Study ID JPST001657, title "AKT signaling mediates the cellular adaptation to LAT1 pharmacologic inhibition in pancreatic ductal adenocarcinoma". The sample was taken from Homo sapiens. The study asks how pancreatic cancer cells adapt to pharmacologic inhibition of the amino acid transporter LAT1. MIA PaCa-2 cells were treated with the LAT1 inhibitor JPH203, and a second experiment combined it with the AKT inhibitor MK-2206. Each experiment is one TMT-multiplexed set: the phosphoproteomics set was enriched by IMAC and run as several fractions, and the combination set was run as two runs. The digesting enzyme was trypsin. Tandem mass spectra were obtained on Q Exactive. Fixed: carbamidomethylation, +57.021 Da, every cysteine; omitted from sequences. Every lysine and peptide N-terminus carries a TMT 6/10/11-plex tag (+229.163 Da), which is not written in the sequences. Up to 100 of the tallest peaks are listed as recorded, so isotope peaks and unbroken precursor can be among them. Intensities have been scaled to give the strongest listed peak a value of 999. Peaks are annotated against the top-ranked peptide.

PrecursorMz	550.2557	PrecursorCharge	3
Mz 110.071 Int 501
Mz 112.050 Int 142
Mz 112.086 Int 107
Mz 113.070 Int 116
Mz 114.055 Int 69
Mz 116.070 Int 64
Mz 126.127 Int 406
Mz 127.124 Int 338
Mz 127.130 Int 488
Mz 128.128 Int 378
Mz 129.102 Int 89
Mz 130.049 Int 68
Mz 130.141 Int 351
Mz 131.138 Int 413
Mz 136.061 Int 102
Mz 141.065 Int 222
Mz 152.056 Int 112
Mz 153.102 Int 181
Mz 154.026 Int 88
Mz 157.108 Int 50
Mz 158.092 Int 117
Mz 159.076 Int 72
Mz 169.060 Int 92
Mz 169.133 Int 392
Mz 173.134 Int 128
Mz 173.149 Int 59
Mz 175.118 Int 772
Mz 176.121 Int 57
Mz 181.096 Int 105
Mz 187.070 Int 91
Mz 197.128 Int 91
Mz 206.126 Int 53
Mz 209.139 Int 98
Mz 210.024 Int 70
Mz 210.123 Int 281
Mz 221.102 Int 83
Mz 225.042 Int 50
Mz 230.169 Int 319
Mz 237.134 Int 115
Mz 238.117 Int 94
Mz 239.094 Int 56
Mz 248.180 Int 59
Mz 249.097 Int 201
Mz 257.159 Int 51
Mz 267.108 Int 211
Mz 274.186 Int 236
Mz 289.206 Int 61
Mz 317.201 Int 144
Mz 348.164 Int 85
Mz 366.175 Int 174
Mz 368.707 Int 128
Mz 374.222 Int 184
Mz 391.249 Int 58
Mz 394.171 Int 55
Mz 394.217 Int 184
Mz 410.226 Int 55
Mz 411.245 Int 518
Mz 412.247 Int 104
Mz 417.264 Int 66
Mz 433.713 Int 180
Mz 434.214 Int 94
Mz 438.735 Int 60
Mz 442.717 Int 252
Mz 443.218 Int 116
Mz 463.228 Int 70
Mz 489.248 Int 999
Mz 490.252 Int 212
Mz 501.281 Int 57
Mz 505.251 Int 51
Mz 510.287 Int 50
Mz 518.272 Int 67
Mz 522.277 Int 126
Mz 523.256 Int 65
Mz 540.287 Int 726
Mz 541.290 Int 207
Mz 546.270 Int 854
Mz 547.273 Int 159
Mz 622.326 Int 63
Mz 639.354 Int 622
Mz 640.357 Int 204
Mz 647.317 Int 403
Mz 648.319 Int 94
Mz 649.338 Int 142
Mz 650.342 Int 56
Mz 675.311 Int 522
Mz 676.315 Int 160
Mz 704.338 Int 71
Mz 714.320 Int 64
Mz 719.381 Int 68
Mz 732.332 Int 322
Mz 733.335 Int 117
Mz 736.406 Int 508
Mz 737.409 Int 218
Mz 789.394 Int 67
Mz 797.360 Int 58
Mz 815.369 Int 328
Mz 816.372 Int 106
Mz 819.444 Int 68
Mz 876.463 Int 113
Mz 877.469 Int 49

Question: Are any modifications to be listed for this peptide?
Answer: Yes, this peptide carries phosphorylation on T7.

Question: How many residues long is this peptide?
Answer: Number of residues: 13.

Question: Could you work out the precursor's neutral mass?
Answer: 1647.745 Da = 3 × (m/z − 1.00728).

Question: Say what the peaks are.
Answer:
y1 +R 175.12
y2 +V 274.19
y3 +H 411.25
y3++ 206.13
y4 +E 540.29
y5 +V 639.35
y6 +P 736.41
y6++ 368.71
b1 +S 317.20
b2 +G 374.22
b3 +D 489.25
b4 +G 546.27
b5 +E 675.31
b6 +G 732.33
y1-H2O 157.11
y1-NH3 158.09
y2-NH3 257.16
y3-NH3 394.22
y4-H2O 522.28
y4-NH3 523.26
y5-NH3 622.33
y6-NH3 719.38
y7-H3PO4 819.44
y7-H3PO4++ 410.23
y8-H3PO4 876.46
y8-H3PO4++ 438.74
b6-H2O 714.32
b7-H3PO4 815.37
a1 289.21
a4 518.27
a5 647.32
a6 704.34
int GE-CO 159.08
int GE-H2O 169.06
int PV-CO 169.13
int GE 187.07
int PV 197.13
int HV-CO 209.14
int HV 237.13
int EH-H2O 249.10
int EH 267.11
int VEH-H2O 348.16
int VEH 366.18
int PVEH 463.23
H immonium 110.07
R-NH3 immonium 112.09
tag ion 230.17
tag reporter 126.13
tag reporter 127.12
tag reporter 127.13
tag reporter 128.13
tag reporter 130.14
tag reporter 131.14
y1 isotope 176.12
y3 isotope 412.25
b3 isotope 490.25
y4 isotope 541.29
b4 isotope 547.27
y5 isotope 640.36
a5 isotope 648.32
b5 isotope 676.32
b6 isotope 733.34
y6 isotope 737.41
b7-H3PO4 isotope 816.37
y8-H3PO4 isotope 877.47

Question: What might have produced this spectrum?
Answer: {"SGDGEGT[Phospho]PVEHVR": "99%"}

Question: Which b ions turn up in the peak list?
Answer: b1, b2, b3, b4, b5 and b6.

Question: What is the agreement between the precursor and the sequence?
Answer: Calculated m/z 550.2558 implies an error of -0.2 ppm.